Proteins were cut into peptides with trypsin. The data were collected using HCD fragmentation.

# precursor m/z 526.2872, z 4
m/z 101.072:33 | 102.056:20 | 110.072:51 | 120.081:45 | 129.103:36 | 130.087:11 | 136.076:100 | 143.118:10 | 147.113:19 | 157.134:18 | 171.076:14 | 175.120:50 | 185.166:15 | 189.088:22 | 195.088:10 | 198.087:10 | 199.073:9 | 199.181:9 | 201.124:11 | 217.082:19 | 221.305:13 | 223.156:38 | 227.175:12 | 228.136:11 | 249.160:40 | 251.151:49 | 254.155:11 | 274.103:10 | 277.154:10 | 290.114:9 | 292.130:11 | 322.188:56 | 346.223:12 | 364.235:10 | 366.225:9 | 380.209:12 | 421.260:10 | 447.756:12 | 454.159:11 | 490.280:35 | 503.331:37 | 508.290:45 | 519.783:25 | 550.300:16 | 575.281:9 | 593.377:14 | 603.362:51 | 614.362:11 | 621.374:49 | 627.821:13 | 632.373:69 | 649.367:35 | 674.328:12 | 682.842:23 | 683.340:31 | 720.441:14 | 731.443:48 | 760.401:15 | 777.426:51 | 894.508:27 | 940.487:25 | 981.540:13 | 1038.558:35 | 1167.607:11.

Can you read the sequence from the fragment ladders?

Taking the precursor at m/z 526.2872 with its charge of 4+, we get a neutral mass of 2101.120 Da.

y ions in order from the C-terminus, measured from water plus a proton (19.018):
y1 175.120: +156.102 = R
y(n) 503.331: +328.211 = a gap (residues unknown)
y(n) 632.373: +129.042 = E
y(n) 731.443: +99.070 = V
y(n) 894.508: +163.065 = Y
y(n) 981.540: +87.032 = S
y(n) 1038.558: +57.018 = G
y(n) 1167.607: +129.049 = E
The whole peptide (MH+) lies 934.52 above the last y ion, matching a gap (residues unknown)

The b series is read from the N-terminus and starts from a proton (1.007):
b2 251.151: +250.144 = a gap consistent with H + L/I
b3 364.235: +113.084 = L/I
b4 421.260: +57.025 = G
b5 508.290: +87.030 = S
b6 621.374: +113.084 = L/I
b7 720.441: +99.067 = V

Joining the ladders at b 720.441 and y 1167.607: 215.09 = a gap consistent with N + T, or Q + S

So far the sequence reads <gap 250.144>LGSLV<gap 215.09>EGSYVE<gap 328.211>R, with masses in place of the unread parts. Each L may be isoleucine.

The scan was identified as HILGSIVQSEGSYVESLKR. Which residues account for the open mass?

HI accounts for the 250.144 gap (calc. 250.143).
QS accounts for the 215.09 gap (calc. 215.091).
SLK accounts for the 328.211 gap (calc. 328.211).
Calculated mass 2101.117 Da; observed 2101.120 Da.

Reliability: high, 99%
Peak assignments:
- Y immonium, 136.076
- y5, 632.373
- H immonium, 110.072
- b6-H2O, 603.362
- y1, 175.120
- b2, 251.151
- b6, 621.374
- y6, 731.443
- b5, 508.290
- a2, 223.156
- y4, 503.331
- b5-H2O, 490.280
- y9, 1038.558
- Q immonium, 101.072
- y12-NH3^2, 683.340
- y7, 894.508
- y9^2, 519.783
- y12-H2O^2, 682.842
- SE-CO internal, 189.088
- E immonium, 102.056
- SE internal, 217.082
- a6, 593.377
- b7, 720.441
- y11^2, 627.821
- y8, 981.540
- b3-H2O, 346.223
- IL internal, 227.175
- y7^2, 447.756
- y5-H2O, 614.362
- VQ internal, 228.136
- SI internal, 201.124
- y10, 1167.607
- b4, 421.260
- b3, 364.235
- SEG internal, 274.103
- y6^2, 366.225
- SE-H2O internal, 199.073
- IL-CO internal, 199.181